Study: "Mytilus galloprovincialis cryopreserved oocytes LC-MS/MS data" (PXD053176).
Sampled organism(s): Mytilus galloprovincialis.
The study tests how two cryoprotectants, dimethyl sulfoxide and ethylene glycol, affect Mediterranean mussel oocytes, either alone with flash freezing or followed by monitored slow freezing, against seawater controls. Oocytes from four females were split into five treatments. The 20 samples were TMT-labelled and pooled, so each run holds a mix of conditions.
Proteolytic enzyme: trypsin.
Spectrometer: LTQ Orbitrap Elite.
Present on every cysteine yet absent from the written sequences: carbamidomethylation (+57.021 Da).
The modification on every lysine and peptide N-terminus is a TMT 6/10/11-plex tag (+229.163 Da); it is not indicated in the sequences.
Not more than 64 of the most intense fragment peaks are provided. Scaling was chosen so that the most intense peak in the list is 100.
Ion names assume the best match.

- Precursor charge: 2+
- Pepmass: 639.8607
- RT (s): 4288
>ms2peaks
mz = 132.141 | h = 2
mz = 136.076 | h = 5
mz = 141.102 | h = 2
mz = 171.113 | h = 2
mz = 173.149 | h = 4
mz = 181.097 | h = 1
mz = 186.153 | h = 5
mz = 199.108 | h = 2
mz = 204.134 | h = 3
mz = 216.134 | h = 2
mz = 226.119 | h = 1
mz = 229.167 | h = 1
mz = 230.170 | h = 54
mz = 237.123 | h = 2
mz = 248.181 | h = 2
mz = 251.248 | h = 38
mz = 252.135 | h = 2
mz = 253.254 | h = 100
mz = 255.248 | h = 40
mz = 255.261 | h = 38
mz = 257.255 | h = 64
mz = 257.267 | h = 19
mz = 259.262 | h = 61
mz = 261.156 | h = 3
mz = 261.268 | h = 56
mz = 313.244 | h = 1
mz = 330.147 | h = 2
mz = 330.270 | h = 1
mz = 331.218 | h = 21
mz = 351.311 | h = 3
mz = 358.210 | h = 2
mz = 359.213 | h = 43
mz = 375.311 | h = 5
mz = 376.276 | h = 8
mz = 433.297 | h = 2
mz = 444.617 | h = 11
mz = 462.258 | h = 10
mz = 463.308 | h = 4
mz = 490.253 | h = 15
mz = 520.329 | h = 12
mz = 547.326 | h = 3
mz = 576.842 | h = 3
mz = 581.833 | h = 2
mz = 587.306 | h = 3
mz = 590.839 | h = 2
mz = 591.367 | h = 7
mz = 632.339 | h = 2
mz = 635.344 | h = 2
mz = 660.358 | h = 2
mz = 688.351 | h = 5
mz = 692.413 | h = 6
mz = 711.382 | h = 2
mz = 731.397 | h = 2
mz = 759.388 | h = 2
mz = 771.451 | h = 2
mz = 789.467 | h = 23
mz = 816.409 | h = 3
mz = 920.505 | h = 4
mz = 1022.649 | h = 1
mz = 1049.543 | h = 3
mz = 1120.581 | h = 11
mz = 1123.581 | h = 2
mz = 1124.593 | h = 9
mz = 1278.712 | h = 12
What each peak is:
  376.276 y1+
  463.308 y2+
  520.329 y3+
  591.367 y4+
  692.413 y5+
  789.467 y6+
  920.505 y7+
  359.213 b1+
  490.253 b2+
  587.306 b3+
  688.351 b4+
  759.388 b5+
  816.409 b6+
  771.451 y6-H2O+
  331.218 a1+
  462.258 a2+
  660.358 a4+
  731.397 a5+
  1278.712 precursor+
  330.147 internal-MPT
  230.170 tag ion
Rank 1: EMPTAGSK 0.99
Calculated mass: 1277.7055 Da
Bond coverage: 7 of 7
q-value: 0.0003
Observed mass: 1277.707 Da
Order not shown by the fragments: none